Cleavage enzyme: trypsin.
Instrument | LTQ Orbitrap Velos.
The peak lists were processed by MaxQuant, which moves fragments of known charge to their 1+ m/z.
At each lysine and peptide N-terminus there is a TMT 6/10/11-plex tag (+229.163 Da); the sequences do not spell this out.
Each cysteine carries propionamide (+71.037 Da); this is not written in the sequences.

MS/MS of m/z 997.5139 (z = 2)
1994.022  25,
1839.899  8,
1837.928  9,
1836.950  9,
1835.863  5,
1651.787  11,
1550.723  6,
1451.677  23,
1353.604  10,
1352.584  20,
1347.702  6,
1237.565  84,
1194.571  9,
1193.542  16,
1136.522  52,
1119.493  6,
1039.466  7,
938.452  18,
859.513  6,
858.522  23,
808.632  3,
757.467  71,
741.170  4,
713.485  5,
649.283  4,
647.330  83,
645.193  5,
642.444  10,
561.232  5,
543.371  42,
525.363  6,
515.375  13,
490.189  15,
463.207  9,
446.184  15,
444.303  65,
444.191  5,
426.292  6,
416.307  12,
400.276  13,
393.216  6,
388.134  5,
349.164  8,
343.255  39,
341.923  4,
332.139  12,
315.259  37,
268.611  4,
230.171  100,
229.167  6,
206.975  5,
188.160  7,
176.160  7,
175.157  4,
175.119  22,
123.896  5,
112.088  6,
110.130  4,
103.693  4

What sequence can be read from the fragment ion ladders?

The neutral mass is 1993.013 Da for the 2+ precursor at m/z 997.5139.

Series: y; read from: C-terminus; start: water plus a proton (19.018):
y1 175.119: +156.101 = R
y2 349.164: +174.045 = C(+71.04)
y3 463.207: +114.043 = N
y5 647.330: +184.123 = a mass that would fit A + L/I
y? 1039.466: +392.136 = a gap that this step does not resolve
y? 1136.522: +97.056 = P
y? 1237.565: +101.043 = T
y? 1352.584: +115.019 = D
y? 1550.723: +198.139 = a gap consistent with V + V
y? 1651.787: +101.064 = T
Subtracting the last y ion from MH+: 342.23 = L/I with the terminal +229.16

Start at 1.007 (a proton) and follow the b series from the N-terminus:
b1 343.255: +342.248 = L/I with the terminal +229.16
b2 444.303: +101.048 = T
b3 543.371: +99.068 = V
b4 642.444: +99.073 = V
b5 757.467: +115.023 = D
b6 858.522: +101.055 = T
b? 1347.702: +489.180 = a gap that this step does not resolve

Sequence with mass gaps: LTVVDTP[gap 392.136][gap 184.123]NCR. L stands for leucine or isoleucine, which have the same mass.

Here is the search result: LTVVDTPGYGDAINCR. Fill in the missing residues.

GYGD accounts for the 392.136 gap (calc. 392.133).
AI accounts for the 184.123 gap (calc. 184.121).
Calculated mass 1993.014 Da; observed 1993.013 Da.

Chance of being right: 0.99
Peak annotations: 112.088 = immonium R-17; 175.119 = y1; 230.171 = intact tag; 315.259 = a1; 332.139 = y2-17; 343.255 = b1; 349.164 = y2; 416.307 = a2; 426.292 = b2-18; 444.303 = b2; 446.184 = y3-17; 463.207 = y3; 515.375 = a3; 525.363 = b3-18; 543.371 = b3; 561.232 = int PGYGDA; 642.444 = b4; 647.330 = y5; 757.467 = b5; 858.522 = b6; 1039.466 = y9; 1119.493 = y10-17; 1136.522 = y10; 1237.565 = y11; 1347.702 = b11; 1352.584 = y12; 1451.677 = y13; 1550.723 = y14; 1651.787 = y15; 1994.022 = parent